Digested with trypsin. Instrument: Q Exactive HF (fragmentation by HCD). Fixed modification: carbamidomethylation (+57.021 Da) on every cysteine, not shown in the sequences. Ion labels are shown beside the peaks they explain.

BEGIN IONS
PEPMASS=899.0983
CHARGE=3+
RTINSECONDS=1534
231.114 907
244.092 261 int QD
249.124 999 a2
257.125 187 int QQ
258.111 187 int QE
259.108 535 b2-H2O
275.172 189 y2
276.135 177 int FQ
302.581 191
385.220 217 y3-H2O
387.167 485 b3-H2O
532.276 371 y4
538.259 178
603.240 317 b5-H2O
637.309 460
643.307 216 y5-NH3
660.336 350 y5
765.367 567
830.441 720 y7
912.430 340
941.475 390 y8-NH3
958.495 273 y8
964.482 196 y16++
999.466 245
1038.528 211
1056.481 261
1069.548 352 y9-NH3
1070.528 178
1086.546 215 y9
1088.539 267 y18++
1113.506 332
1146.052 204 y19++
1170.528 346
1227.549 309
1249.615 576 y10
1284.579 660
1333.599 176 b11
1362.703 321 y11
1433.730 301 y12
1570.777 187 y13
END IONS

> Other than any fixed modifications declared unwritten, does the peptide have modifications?
Negative.

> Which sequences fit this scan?
* EFQDTFTQQHALYQQGLQEQQK (99%)

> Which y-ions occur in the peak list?
y2, y4, y5, y7, y8, y9, y10, y11, y12, y13, y16, y18 and y19.

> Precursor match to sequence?
The theoretical value, m/z 899.0964, yields a relative error of +2.1 ppm.

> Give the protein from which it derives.
Uncharacterized protein (BN1205_097440, B9PIK4), residues 148 to 169.